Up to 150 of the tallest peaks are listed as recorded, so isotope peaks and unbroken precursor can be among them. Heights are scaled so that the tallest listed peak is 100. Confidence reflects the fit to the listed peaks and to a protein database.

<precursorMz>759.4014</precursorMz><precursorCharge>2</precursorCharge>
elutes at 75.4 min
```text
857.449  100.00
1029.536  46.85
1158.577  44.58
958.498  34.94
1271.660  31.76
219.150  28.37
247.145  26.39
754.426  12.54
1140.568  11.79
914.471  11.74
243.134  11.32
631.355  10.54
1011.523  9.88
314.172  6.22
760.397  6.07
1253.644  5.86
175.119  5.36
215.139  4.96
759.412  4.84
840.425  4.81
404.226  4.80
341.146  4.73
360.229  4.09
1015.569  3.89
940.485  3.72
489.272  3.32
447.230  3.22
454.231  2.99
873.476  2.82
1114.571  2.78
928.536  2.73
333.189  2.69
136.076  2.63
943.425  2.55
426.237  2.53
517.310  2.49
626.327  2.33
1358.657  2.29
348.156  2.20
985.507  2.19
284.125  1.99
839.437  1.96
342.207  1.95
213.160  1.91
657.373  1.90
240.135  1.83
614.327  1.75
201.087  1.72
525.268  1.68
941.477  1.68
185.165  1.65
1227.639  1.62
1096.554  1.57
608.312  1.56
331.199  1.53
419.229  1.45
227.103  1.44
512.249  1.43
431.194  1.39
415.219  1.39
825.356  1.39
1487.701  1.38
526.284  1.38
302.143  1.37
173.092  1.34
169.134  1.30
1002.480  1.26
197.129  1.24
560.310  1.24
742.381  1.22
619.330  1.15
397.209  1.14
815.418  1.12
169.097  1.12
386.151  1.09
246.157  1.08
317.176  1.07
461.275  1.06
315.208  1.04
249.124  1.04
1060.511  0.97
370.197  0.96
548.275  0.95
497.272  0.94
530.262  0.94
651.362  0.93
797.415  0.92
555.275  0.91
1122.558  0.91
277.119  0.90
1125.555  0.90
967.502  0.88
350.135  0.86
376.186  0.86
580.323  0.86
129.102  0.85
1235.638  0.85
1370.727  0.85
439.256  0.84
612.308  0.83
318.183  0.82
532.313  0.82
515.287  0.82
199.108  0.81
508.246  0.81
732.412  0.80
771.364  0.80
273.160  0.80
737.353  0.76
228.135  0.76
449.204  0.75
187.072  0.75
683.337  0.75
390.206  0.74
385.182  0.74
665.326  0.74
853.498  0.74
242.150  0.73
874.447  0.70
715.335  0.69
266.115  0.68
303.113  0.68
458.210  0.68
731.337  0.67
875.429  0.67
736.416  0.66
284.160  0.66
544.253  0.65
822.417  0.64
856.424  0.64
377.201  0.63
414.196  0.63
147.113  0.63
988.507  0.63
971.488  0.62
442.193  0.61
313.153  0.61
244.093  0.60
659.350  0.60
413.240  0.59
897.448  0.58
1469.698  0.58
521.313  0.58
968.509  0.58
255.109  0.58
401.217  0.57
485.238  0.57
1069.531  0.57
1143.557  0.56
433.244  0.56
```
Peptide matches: {"FVIEATPENIASAR": "secure"}
PTMs: none
Precursor error: -0.2 ppm
Intensity explained: 75%
Bonds covered: 12 of 13
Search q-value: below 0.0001
Observed mass: 1516.788 Da
Residues whose order the peaks leave open: P7-E8
Peaks accounted for:
* 173.092 = internal AT
* 175.119 = y1+
* 185.165 = internal VI-CO
* 199.108 = internal TP
* 201.087 = internal EA
* 213.160 = internal VI
* 215.139 = internal IE-CO
* 219.150 = a2+
* 227.103 = internal PE
* 228.135 = internal NI
* 243.134 = internal IE
* 244.093 = internal EN
* 246.157 = y2+
* 247.145 = b2+
* 314.172 = internal IEA
* 333.189 = y3+
* 341.146 = internal PEN
* 360.229 = b3+
* 404.226 = y4+
* 413.240 = internal VIEA
* 415.219 = internal IEAT
* 442.193 = internal TPEN
* 454.231 = internal PENI
* 461.275 = a4+
* 489.272 = b4+
* 517.310 = y5+
* 525.268 = internal PENIA
* 532.313 = a5+
* 560.310 = b5+
* 614.327 = y6-NH3+
* 631.355 = y6+
* 742.381 = y7-H2O+
* 839.437 = y8-H2O+
* 840.425 = y8-NH3+
* 857.449 = y8+
* 940.485 = y9-H2O+
* 958.498 = y9+
* 1011.523 = y10-H2O+
* 1029.536 = y10+
* 1114.571 = b10+
* 1140.568 = y11-H2O+
* 1158.577 = y11+
* 1253.644 = y12-H2O+
* 1271.660 = y12+
* 1370.727 = y13+
Looks chimeric with: GEYAENVPPIGGWK, charge 2, m/z 758.88; its peaks: y1+ 147.113, b2+ 187.072, b3+ 350.135, y6+ 657.373, y7+ 754.426, y8+ 853.498

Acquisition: Recorded for this sample: organism: Cuerna striata; material: spermatostyles (pooled from several males); extract: SDS-PAGE gel slice, in-gel tryptic digest; fraction: gel slice 2. Enzyme used for proteolysis: trypsin. Mass spectrometer used: Orbitrap Fusion Lumos.